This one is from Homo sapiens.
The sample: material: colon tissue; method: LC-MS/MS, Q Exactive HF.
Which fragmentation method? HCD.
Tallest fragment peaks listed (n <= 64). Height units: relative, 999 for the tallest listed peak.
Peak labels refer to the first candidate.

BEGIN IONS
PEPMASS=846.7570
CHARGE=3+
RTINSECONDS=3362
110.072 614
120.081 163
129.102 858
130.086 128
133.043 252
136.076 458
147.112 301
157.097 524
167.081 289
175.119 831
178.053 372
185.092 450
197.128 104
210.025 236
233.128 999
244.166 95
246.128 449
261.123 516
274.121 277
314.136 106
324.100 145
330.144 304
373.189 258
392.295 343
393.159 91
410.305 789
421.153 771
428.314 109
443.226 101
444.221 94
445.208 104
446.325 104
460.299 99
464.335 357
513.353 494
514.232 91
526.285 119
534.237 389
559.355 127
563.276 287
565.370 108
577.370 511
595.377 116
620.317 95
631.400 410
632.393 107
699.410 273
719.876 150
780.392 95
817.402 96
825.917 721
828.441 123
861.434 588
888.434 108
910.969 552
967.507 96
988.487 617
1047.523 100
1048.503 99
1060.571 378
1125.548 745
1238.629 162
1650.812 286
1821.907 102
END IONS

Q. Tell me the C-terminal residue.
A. Arginine (R)

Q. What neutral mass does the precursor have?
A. Mass (neutral) 2537.249 Da, computed as (m/z − 1.00728) × 3.

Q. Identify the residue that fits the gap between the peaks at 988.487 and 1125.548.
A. gap=137.061; residue=histidine (H); residue mass=137.059

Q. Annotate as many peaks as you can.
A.
233.128 → int. PY-CO
175.119 → y1
421.153 → int. PYC(+57.02)
1125.548 → y9
825.917 → y14²⁺
988.487 → y8
110.072 → imm(H)
861.434 → y15²⁺
910.969 → y16²⁺
157.097 → a2
261.123 → int. PY
513.353 → y4
136.076 → imm(Y)
185.092 → b2
246.128 → int. C(+57.02)I-CO
534.237 → int. PYC(+57.02)I
167.081 → b2-H2O
563.276 → y9²⁺
1650.812 → y14
274.121 → int. C(+57.02)I
699.410 → y6
373.189 → int. C(+57.02)IV
133.043 → imm(C(cam))
1238.629 → y10
719.876 → y12²⁺
324.100 → int. YC(+57.02)
526.285 → int. PDTVI
888.434 → b8
314.136 → int. PDT
445.208 → b4
1047.523 → y18²⁺
817.402 → b7
967.507 → y17²⁺

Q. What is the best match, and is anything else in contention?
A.
1. PSPYC(+57.02)IVAPDTVIHC(+57.02)EGEPIKR, very high

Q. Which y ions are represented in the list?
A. y1, y4, y6, y8, y9, y10, y12, y14, y15, y16, y17 and y18.

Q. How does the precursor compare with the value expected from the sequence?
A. The calculated value is m/z 846.7542, and the resulting error is +3.3 ppm.

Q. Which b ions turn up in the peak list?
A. b2, b4, b7 and b8.

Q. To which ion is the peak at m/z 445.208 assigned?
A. The peak at m/z 445.208 comes from b4, that is, the first 4 residues (PSPY), charge 1+.